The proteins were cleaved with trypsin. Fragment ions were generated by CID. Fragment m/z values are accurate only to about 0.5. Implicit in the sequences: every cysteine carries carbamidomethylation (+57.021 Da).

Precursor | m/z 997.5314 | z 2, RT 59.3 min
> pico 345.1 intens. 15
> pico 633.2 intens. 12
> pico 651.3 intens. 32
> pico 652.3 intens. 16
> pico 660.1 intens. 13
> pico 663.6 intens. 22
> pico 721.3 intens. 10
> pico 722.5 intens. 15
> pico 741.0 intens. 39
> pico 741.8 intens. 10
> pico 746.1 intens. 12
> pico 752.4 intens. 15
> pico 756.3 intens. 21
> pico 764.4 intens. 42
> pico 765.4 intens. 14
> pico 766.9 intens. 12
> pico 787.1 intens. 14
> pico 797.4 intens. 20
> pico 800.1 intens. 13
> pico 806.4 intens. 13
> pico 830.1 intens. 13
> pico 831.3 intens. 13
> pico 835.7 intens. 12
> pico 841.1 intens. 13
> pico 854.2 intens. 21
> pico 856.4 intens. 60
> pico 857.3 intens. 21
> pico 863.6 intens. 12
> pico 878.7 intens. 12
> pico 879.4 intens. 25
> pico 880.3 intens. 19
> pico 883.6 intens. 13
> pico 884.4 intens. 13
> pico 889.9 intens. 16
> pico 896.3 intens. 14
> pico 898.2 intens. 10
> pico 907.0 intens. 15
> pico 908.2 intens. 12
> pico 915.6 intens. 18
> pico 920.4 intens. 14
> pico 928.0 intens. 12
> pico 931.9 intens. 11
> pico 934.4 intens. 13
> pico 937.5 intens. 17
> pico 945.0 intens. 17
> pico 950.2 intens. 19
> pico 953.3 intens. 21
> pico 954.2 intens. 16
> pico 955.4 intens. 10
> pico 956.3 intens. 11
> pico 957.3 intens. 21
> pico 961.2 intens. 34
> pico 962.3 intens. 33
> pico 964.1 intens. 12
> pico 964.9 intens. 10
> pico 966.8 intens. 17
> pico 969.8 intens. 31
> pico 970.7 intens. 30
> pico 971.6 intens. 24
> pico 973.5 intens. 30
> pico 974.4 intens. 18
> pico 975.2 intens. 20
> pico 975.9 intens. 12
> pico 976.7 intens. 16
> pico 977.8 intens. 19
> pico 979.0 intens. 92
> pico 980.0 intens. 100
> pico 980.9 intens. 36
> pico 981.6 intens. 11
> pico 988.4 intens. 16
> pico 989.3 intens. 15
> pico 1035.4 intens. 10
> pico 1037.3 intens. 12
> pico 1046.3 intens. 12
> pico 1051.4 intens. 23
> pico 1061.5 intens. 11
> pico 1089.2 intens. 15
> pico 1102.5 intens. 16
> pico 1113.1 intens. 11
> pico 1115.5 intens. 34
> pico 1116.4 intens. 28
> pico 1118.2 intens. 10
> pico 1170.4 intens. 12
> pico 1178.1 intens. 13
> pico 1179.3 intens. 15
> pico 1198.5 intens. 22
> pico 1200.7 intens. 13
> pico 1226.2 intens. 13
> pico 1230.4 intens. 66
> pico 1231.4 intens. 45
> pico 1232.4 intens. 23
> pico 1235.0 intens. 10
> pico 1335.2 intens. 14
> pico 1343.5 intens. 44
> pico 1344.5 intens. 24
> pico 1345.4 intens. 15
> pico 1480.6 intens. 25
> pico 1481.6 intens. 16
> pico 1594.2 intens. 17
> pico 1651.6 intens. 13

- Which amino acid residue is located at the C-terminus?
  It is arginine (R).

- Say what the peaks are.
  y3 (345.1), b6-H2O (633.2), b6 (651.3), b6 iso1 (652.3), y6 (660.1), y14²⁺ (741.0), b7 (764.4), b7 iso1 (765.4), y15²⁺ (797.4), y8 (856.4), y8 iso1 (857.3), b8 (879.4), y9 (957.3), prec-H2O²⁺ (988.4), y11 (1115.5), y11 iso1 (1116.4), y12 (1230.4), y12 iso1 (1231.4), y13 (1343.5), y13 iso1 (1344.5), y14 (1480.6), y14 iso1 (1481.6)

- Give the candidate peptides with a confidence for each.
  SSLLLHIDGTTPVAEDIGR (99%)

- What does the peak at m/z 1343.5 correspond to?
  The ion at m/z 1343.5 is y13, corresponding to the last 13 residues (IDGTTPVAEDIGR), charge 1+.